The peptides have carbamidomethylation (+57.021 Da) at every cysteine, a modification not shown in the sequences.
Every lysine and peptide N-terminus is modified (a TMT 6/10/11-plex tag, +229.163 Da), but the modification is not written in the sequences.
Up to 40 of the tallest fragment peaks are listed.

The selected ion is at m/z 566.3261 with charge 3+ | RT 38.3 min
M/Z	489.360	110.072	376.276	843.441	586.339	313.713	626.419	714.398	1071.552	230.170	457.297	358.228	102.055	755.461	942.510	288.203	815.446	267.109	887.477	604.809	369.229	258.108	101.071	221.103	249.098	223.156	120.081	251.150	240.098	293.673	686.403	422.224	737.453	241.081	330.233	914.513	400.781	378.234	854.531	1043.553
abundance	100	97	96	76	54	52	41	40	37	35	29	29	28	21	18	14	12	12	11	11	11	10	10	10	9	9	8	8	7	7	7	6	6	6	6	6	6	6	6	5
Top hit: QVEQEVEHLK
Confidence in the match: 99%
Alternative assignments: nothing close
Theoretical neutral mass: 1695.9561 Da
Explained intensity: 93%
Backbone bonds with an ion: 9 of 9
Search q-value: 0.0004
Explained peaks: [(376.28, "y1 +K"), (489.36, "y2 +L"), (626.42, "y3 +H"), (313.71, "y3(2+)"), (755.46, "y4 +E"), (378.23, "y4(2+)"), (854.53, "y5 +V"), (358.23, "b1 +Q"), (457.30, "b2 +V"), (586.34, "b3 +E"), (714.40, "b4 +Q"), (843.44, "b5 +E"), (942.51, "b6 +V"), (1071.55, "b7 +E"), (604.81, "b8(2+) +H"), (737.45, "y4-H2O"), (369.23, "y4-H2O(2+)"), (330.23, "a1"), (686.40, "a4"), (815.45, "a5"), (914.51, "a6"), (1043.55, "a7"), (223.16, "HL-CO internal"), (240.10, "EQ-H2O internal"), (249.10, "EH-H2O internal"), (251.15, "HL internal"), (258.11, "EQ internal"), (267.11, "EH internal"), (101.07, "immonium Q"), (102.06, "immonium E"), (110.07, "immonium H"), (230.17, "tag ion")]

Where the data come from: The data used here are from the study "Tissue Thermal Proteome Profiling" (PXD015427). The sample under study is from Rattus norvegicus. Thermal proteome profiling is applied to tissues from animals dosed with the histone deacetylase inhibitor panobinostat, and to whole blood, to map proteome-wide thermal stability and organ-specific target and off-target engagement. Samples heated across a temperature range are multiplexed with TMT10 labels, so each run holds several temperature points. Digestion was done with trypsin. Fragmentation by HCD; spectra measured on Q Exactive.